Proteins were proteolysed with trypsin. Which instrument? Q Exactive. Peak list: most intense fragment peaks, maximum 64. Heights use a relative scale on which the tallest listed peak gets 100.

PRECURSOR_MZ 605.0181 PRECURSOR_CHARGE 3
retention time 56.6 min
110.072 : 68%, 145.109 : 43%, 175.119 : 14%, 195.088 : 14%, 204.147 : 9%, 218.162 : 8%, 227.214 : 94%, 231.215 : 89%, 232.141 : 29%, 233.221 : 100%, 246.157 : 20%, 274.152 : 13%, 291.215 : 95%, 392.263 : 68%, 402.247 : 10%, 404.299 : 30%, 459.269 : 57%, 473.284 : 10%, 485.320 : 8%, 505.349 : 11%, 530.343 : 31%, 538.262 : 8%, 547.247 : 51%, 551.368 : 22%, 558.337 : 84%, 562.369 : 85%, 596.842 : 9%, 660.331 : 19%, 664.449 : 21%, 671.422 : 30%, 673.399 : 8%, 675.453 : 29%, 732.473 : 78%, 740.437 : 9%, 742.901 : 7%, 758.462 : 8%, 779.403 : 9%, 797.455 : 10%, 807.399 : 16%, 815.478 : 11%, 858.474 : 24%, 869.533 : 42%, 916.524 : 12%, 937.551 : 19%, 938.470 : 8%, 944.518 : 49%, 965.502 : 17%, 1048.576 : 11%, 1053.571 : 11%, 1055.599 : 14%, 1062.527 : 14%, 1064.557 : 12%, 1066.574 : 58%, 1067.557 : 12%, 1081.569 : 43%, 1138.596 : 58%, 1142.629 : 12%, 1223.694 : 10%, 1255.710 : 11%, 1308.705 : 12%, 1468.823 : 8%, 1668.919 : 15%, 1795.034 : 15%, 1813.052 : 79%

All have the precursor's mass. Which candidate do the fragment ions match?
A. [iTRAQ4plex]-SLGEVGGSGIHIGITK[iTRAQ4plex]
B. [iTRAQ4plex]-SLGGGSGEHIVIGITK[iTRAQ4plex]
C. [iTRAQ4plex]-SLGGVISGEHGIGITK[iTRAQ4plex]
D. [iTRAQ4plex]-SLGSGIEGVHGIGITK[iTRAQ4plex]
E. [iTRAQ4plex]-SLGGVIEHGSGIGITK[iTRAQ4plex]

Option C, [iTRAQ4plex]-SLGGVISGEHGIGITK[iTRAQ4plex].

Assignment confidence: 99%
Assigned peaks: 110.072 [Imm-H], 145.109 [cleaved tag], 195.088 [HG internal], 204.147 [a(1)], 232.141 [b(1)], 291.215 [y(1)], 392.263 [y(2)], 402.247 [b(3)], 459.269 [b(4)], 505.349 [y(3)], 530.343 [a(5)], 558.337 [b(5)], 562.369 [y(4)], 671.422 [b(6)], 675.453 [y(5)], 732.473 [y(6)], 740.437 [b(7)-18], 815.478 [b(8)], 869.533 [y(7)], 916.524 [a(9)], 944.518 [b(9)], 1055.599 [y(9)], 1081.569 [b(10)], 1138.596 [b(11)], 1142.629 [y(10)], 1255.710 [y(11)], 1308.705 [b(13)], 1468.823 [y(14)], 1813.052 [parent]
Probably co-isolated: [iTRAQ4plex]-EGTDLFLK[iTRAQ4plex] (2+), giving 404.299 [y(2)], 547.247 [b(4)], 551.368 [y(3)], 660.331 [b(5)], 664.449 [y(4)], 807.399 [b(6)], 937.551 [y(7)]